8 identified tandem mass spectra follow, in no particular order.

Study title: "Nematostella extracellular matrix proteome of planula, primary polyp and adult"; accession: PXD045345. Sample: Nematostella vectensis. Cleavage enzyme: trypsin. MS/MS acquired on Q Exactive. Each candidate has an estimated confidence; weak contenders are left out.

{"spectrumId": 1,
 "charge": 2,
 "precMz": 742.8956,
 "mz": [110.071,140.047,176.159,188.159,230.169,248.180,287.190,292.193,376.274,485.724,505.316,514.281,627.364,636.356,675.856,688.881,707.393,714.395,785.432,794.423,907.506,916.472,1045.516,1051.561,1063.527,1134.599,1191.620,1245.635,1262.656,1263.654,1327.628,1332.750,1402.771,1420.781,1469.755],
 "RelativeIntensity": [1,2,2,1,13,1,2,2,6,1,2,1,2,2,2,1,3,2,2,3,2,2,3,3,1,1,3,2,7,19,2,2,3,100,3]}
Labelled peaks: {"y(1) +K(tmt)": 376.274, "y(2) +E": 505.316, "y(3) +M": 636.356, "y(4) +A": 707.393, "y(5) +S": 794.423, "y(6) +L": 907.506, "y(8) +GS": 1051.561, "b(1) +(tmt)-G": 287.190, "y(9)-CH4SO": 1134.599, "b(4)-CH4SO": 514.281, "b(5)-CH4SO": 627.364, "b(6)-CH4SO": 714.395, "b(7)-CH4SO": 785.432, "b(8)-CH4SO": 916.472, "b(9)-CH4SO": 1045.516, "intact tag": 230.169}
Candidate sequences: {"(tmt)-GM(ox)GSLSAMEK(tmt)": "highly likely, 90%"}
Modified residues: a TMT 6/10/11-plex tag on the N-terminus, oxidation on M2 and a TMT 6/10/11-plex tag on K10
Measured neutral mass: 1483.777 Da
Order not fixed by the main ion series: G3-S4

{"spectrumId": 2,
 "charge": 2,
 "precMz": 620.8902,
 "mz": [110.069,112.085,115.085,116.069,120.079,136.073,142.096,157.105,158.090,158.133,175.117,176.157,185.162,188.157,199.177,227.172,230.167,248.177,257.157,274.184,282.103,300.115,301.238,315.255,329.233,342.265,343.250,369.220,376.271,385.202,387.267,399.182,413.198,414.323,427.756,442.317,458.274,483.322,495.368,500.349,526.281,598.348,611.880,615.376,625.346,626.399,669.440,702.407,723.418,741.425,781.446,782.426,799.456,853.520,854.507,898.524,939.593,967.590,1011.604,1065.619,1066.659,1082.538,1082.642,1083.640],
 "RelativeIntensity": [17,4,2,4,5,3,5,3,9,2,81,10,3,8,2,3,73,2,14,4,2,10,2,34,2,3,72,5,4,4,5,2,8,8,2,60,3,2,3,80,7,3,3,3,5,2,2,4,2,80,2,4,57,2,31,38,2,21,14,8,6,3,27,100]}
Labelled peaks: {"y(1) +R": 175.117, "y(2) +V": 274.184, "y(3) +L": 387.267, "y(4) +I": 500.349, "y(5) +D": 615.376, "y(6) +S": 702.407, "y(7) +P": 799.456, "y(8) +V": 898.524, "b(1) +(tmt)-I": 343.250, "b(2) +V": 442.317, "b(4) +PS": 626.399, "b(5) +D": 741.425, "b(6) +I": 854.507, "b(7) +L": 967.590, "b(8) +V": 1066.659, "y(1)-H2O": 157.105, "y(1)-NH3": 158.090, "y(2)-NH3": 257.157, "y(4)-NH3": 483.322, "y(5)-NH3": 598.348, "y(7)-H2O": 781.446, "y(7)-NH3": 782.426, "b(5)-H2O": 723.418, "a(1)": 315.255, "a(2)": 414.323, "a(7)": 939.593, "prec-H2O²⁺": 611.880, "internal IL-CO": 199.177, "internal IL": 227.172, "internal PSD-H2O": 282.103, "internal PSD": 300.115, "internal VPSD": 399.182, "internal PSDI": 413.198, "internal PSDIL": 526.281, "internal PSDILV": 625.346, "imm. R-NH3": 112.085, "intact tag": 230.167}
Candidate sequences: {"(tmt)-IVPSDILVR": "almost certain, 99%"}
Modified residues: a TMT 6/10/11-plex tag on the N-terminus
Measured neutral mass: 1239.766 Da
Order not fixed by the main ion series: none

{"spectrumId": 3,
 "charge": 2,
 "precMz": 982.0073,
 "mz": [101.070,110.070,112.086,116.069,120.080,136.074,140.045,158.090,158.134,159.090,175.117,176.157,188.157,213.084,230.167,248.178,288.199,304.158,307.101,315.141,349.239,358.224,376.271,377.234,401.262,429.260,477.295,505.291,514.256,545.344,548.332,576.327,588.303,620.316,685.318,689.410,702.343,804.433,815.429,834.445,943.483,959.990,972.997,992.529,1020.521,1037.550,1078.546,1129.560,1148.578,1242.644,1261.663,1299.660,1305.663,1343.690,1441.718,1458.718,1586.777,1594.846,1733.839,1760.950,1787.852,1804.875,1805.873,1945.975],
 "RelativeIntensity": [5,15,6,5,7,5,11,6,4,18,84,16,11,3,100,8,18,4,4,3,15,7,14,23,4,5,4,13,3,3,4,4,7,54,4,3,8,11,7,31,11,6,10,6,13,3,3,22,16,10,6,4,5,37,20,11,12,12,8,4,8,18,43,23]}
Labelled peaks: {"y(1) +R": 175.117, "y(2) +E": 304.158, "y(5) +GNL": 588.303, "y(6) +N": 702.343, "y(7) +L": 815.429, "y(8) +Q": 943.483, "y(9) +W": 1129.560, "y(10) +L": 1242.644, "y(11) +T": 1343.690, "y(12) +D": 1458.718, "y(13) +Q": 1586.777, "b(1) +(tmt)-F": 377.234, "b(2) +Q": 505.291, "b(3) +D": 620.316, "b(5) +TL": 834.445, "b(6) +W": 1020.521, "b(7) +Q": 1148.578, "b(8) +L": 1261.663, "y(1)-NH3": 158.090, "y(4)-NH3": 514.256, "y(6)-NH3": 685.318, "a(1)": 349.239, "a(2)": 477.295, "a(6)": 992.529, "prec-H2O²⁺": 972.997, "internal WQ": 315.141, "imm. Q": 101.070, "imm. R-NH3": 112.086, "imm. F": 120.080, "imm. W": 159.090, "intact tag": 230.167}
Candidate sequences: {"(tmt)-FQDTLWQLNGNLER": "almost certain, 99%"}
Modified residues: a TMT 6/10/11-plex tag on the N-terminus
Measured neutral mass: 1962.000 Da
Order not fixed by the main ion series: G10-L12

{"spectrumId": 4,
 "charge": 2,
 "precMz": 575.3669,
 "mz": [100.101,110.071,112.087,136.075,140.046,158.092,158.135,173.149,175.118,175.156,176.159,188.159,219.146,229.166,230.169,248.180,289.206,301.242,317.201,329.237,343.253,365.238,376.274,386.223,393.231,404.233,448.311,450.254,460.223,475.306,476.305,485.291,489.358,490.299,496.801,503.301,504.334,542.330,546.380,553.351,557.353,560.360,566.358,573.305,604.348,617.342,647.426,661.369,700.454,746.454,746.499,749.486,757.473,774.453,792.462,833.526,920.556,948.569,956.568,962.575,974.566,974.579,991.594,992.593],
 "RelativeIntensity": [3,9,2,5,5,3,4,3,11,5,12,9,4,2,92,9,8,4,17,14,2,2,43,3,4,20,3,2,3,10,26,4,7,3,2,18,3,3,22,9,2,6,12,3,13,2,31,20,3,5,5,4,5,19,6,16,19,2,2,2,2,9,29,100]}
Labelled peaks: {"y(1) +K(tmt)": 376.274, "y(2) +I": 489.358, "y(3) +G": 546.380, "y(4) +T": 647.426, "y(5) +V": 746.499, "y(6) +S": 833.526, "b(1) +(tmt)-S": 317.201, "b(2) +S": 404.233, "b(3) +V": 503.301, "b(4) +T": 604.348, "b(5) +G": 661.369, "b(6) +I": 774.453, "y(5)-NH3²⁺": 365.238, "b(2)-H2O": 386.223, "b(3)-H2O": 485.291, "a(1)": 289.206, "a(3)": 475.306, "a(6)": 746.454, "prec-H2O²⁺": 566.358, "intact tag": 230.169}
Candidate sequences: {"(tmt)-SSVTGIK(tmt)": "almost certain, 99%"}
Modified residues: a TMT 6/10/11-plex tag on the N-terminus and a TMT 6/10/11-plex tag on K7
Measured neutral mass: 1148.719 Da
Order not fixed by the main ion series: none

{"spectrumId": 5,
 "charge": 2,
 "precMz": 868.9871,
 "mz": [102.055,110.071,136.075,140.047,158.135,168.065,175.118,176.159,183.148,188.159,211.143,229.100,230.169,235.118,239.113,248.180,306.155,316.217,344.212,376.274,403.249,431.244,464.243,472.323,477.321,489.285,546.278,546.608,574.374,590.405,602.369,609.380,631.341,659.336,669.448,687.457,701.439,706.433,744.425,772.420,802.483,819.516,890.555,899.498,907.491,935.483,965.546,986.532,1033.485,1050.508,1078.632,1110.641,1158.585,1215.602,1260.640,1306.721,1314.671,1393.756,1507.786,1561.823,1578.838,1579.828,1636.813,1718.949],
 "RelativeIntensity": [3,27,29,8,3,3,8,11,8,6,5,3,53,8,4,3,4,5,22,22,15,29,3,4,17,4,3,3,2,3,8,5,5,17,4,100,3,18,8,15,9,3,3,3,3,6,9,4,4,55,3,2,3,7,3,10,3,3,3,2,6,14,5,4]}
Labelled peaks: {"y(1) +K(tmt)": 376.274, "y(2) +T": 477.321, "y(3) +L": 590.405, "y(4) +P": 687.457, "y(5) +D": 802.483, "y(6) +Y": 965.546, "y(7) +I": 1078.632, "y(9) +PM": 1306.721, "y(10) +S": 1393.756, "b(1) +(tmt)-N": 344.212, "b(2) +S": 431.244, "b(4) +PM": 659.336, "b(5) +I": 772.420, "b(6) +Y": 935.483, "b(7) +D": 1050.508, "b(9) +PL": 1260.640, "y(4)-H2O": 669.448, "b(7)-NH3": 1033.485, "a(1)": 316.217, "a(2)": 403.249, "a(4)": 631.341, "a(5)": 744.425, "a(6)": 907.491, "internal PL-CO": 183.148, "internal PL": 211.143, "internal PM": 229.100, "imm. Y": 136.075, "intact tag": 230.169}
Candidate sequences: {"(tmt)-NSPMIYDPLTK(tmt)": "almost certain, 99%"}
Modified residues: a TMT 6/10/11-plex tag on the N-terminus and a TMT 6/10/11-plex tag on K11
Measured neutral mass: 1735.960 Da
Order not fixed by the main ion series: P3-M4

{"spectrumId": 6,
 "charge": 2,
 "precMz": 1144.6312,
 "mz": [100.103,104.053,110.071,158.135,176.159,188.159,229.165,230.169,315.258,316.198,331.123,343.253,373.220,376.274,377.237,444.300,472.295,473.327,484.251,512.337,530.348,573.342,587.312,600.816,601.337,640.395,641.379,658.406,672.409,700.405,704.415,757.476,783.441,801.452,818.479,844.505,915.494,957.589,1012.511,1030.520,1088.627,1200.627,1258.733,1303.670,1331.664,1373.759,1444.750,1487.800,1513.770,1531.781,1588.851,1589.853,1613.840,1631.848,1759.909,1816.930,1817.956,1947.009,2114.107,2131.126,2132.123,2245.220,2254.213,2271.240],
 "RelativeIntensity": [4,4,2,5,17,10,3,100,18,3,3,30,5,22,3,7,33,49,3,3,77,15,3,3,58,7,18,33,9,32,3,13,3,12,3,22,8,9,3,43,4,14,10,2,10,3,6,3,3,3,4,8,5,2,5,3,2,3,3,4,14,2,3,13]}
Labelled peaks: {"y(1) +K(tmt)": 376.274, "y(2) +P": 473.327, "y(3) +G": 530.348, "y(4) +Q": 658.406, "y(5) +V": 757.476, "y(6) +S": 844.505, "y(7) +L": 957.589, "y(8) +M": 1088.627, "y(10) +LG": 1258.733, "y(11) +D": 1373.759, "y(12) +N": 1487.800, "y(13) +T": 1588.851, "b(1) +(tmt)-L": 343.253, "b(2) +E": 472.295, "b(3) +E": 601.337, "b(4) +V": 700.405, "b(5) +T": 801.452, "b(6) +N": 915.494, "b(7) +D": 1030.520, "b(9) +LG": 1200.627, "b(10) +M": 1331.664, "b(11) +L": 1444.750, "b(12) +S": 1531.781, "y(3)-H2O": 512.337, "y(4)-H2O": 640.395, "y(4)-NH3": 641.379, "b(5)-H2O": 783.441, "b(7)-H2O": 1012.511, "b(12)-H2O": 1513.770, "a(1)": 315.258, "a(2)": 444.300, "a(4)": 672.409, "a(10)": 1303.670, "internal TND": 331.123, "imm. M": 104.053, "intact tag": 230.169}
Candidate sequences: {"(tmt)-LEEVTNDLGMLSVQGPK(tmt)": "almost certain, 99%"}
Modified residues: a TMT 6/10/11-plex tag on the N-terminus and a TMT 6/10/11-plex tag on K17
Measured neutral mass: 2287.248 Da
Order not fixed by the main ion series: L8-G9

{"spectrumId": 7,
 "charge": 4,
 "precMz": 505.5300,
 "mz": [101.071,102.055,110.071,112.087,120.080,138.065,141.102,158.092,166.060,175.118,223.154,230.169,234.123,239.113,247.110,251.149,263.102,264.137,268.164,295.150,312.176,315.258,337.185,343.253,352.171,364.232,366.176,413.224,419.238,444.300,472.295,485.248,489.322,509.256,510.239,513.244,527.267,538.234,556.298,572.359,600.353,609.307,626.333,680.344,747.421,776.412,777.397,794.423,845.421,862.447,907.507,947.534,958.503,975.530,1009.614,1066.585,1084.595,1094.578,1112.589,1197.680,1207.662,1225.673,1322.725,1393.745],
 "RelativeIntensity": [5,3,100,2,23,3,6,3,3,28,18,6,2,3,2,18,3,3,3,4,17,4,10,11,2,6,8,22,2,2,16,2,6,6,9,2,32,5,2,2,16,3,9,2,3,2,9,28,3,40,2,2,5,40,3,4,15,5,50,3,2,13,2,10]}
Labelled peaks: {"y(1) +R": 175.118, "y(2) +H": 312.176, "y(3) +T": 413.224, "y(4) +N": 527.267, "y(4)²⁺": 264.137, "y(5) +V": 626.333, "y(7) +PA": 794.423, "y(8) +I": 907.507, "b(1) +(tmt)-I": 343.253, "b(2) +E": 472.295, "b(3) +Q": 600.353, "b(4) +F": 747.421, "b(5) +D": 862.447, "b(6) +L": 975.530, "b(7) +H": 1112.589, "b(8) +I": 1225.673, "b(9) +P": 1322.725, "y(1)-NH3": 158.092, "y(2)-NH3": 295.150, "y(4)-H2O": 509.256, "y(4)-NH3": 510.239, "y(5)-NH3": 609.307, "y(6)-NH3": 680.344, "y(7)-H2O": 776.412, "y(7)-NH3": 777.397, "b(5)-NH3": 845.421, "b(6)-NH3": 958.503, "b(7)-H2O": 1094.578, "b(8)-H2O": 1207.662, "a(1)": 315.258, "a(2)": 444.300, "a(3)": 572.359, "a(6)": 947.534, "a(7)": 1084.595, "a(8)": 1197.680, "internal LH-CO": 223.154, "internal TH": 239.113, "internal LH": 251.149, "internal FD": 263.102, "internal PAV": 268.164, "internal LHI": 364.232, "internal DLH": 366.176, "internal HIPA": 419.238, "internal FDLH": 513.244, "imm. Q": 101.071, "imm. E": 102.055, "imm. H": 110.071, "imm. R-NH3": 112.087, "imm. F": 120.080, "intact tag": 230.169}
Candidate sequences: {"(tmt)-IEQFDLHIPAVNTHR": "almost certain, 99%"}
Modified residues: a TMT 6/10/11-plex tag on the N-terminus
Measured neutral mass: 2018.091 Da
Order not fixed by the main ion series: none

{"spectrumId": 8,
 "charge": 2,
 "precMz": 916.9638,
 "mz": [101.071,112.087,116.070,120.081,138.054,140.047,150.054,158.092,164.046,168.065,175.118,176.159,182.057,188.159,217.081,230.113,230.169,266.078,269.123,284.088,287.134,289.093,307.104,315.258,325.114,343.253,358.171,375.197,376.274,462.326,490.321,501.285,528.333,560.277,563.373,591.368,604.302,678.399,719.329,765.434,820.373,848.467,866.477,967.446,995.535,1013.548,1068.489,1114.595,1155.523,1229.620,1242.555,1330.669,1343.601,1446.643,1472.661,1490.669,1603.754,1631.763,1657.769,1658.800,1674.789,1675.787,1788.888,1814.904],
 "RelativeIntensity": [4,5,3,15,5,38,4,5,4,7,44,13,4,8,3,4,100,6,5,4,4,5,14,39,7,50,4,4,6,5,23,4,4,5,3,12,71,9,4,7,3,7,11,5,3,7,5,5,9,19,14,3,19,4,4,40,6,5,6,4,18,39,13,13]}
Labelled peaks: {"y(1) +R": 175.118, "y(3) +AE": 375.197, "y(5) +TQ": 604.302, "y(6) +D": 719.329, "y(7) +T": 820.373, "y(8) +F": 967.446, "y(9) +T": 1068.489, "y(10) +S": 1155.523, "y(11) +S": 1242.555, "y(12) +T": 1343.601, "y(13) +F": 1490.669, "b(1) +(tmt)-I": 343.253, "b(2) +F": 490.321, "b(3) +T": 591.368, "b(4) +S": 678.399, "b(5) +S": 765.434, "b(6) +T": 866.477, "b(7) +F": 1013.548, "b(8) +T": 1114.595, "b(9) +D": 1229.620, "b(10) +T": 1330.669, "b(13) +QAE": 1658.800, "y(1)-NH3": 158.092, "y(2)-NH3": 287.134, "y(3)-NH3": 358.171, "y(13)-H2O": 1472.661, "b(6)-H2O": 848.467, "b(7)-H2O": 995.535, "a(1)": 315.258, "a(2)": 462.326, "a(3)": 563.373, "internal TD": 217.081, "internal TQ": 230.113, "imm. Q": 101.071, "imm. R-NH3": 112.087, "imm. F": 120.081, "intact tag": 230.169}
Candidate sequences: {"(tmt)-IFTSSTFTDTQAER": "almost certain, 99%"}
Modified residues: a TMT 6/10/11-plex tag on the N-terminus
Measured neutral mass: 1831.913 Da
Order not fixed by the main ion series: A12-E13